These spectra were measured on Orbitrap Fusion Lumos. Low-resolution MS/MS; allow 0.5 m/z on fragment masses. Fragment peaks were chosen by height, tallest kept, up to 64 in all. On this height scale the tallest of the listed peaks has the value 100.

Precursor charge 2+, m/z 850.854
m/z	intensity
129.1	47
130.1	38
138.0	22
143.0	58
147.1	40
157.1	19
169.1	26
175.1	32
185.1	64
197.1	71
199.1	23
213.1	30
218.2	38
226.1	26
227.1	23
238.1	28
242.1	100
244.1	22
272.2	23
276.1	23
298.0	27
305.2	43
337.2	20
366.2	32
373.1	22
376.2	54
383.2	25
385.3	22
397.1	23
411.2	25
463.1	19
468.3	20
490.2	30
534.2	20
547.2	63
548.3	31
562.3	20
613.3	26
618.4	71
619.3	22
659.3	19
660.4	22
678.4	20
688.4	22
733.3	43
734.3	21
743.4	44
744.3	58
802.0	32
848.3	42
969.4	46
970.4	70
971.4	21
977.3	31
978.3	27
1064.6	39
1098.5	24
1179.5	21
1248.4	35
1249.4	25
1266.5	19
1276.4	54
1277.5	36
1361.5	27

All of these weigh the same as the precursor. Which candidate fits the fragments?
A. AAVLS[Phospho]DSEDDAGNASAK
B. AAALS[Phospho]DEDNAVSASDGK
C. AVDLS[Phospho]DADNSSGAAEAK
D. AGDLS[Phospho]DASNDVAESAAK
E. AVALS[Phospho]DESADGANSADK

A = AAVLS[Phospho]DSEDDAGNASAK.

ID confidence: very high, 98%
Fragment matches: 129.1 y1-H2O, 143.0 b2, 147.1 y1, 218.2 y2, 242.1 b3, 305.2 y3, 337.2 b4-H2O, 376.2 y4, 490.2 y5, 547.2 y6, 548.3 y6 M+1, 618.4 y7, 733.3 y8, 734.3 y8 M+1, 802.0 prec-H3PO4(2+), 848.3 y9, 977.3 y10, 1064.6 y11, 1179.5 y12, 1248.4 y13-H3PO4, 1249.4 y13-H3PO4 M+1, 1361.5 y14-H3PO4